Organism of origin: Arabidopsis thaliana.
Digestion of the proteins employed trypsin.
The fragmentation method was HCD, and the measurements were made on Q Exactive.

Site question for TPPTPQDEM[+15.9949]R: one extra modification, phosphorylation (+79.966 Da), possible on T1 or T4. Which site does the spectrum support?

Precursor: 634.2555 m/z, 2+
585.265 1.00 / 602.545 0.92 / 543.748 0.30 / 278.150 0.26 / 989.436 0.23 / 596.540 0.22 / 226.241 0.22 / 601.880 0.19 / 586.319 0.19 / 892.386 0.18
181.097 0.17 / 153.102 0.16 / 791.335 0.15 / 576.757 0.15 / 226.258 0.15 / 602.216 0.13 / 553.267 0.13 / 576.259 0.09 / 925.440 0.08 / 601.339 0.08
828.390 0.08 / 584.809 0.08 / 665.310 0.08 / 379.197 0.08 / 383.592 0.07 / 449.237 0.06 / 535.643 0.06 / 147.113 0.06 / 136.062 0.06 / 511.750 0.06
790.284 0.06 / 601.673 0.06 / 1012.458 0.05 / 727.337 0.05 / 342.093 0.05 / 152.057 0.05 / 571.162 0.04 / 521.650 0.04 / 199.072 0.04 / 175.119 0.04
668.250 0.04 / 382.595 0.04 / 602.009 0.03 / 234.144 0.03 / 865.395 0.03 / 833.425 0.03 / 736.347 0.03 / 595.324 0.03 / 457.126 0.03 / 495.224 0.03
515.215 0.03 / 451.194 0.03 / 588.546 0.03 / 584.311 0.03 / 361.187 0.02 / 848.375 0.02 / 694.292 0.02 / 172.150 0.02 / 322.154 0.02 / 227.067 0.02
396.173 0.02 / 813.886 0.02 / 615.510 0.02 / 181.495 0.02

The modification lies on T1, hence T[+79.9663]PPTPQDEM[+15.9949]R. The modification must be on T1, not on T4, to fit y9^2 at 543.748, y7 at 892.386 and y8 at 989.436.

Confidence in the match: near certain, 99%
Interpreted peaks:
| m/z | ion |
|---|---|
| 175.12 | y1 |
| 181.10 | b2-H3PO4 |
| 278.15 | b3-H3PO4 |
| 322.15 | y2 |
| 379.20 | b4-H3PO4 |
| 396.17 | y6^2 |
| 451.19 | y3 |
| 495.22 | y8^2 |
| 511.75 | y9-CH4SO^2 |
| 543.75 | y9^2 |
| 585.27 | parent-H3PO4^2 |
| 694.29 | y5 |
| 727.34 | y6-CH4SO |
| 791.34 | y6 |
| 828.39 | y7-CH4SO |
| 848.38 | b8-H3PO4 |
| 892.39 | y7 |
| 925.44 | y8-CH4SO |
| 989.44 | y8 |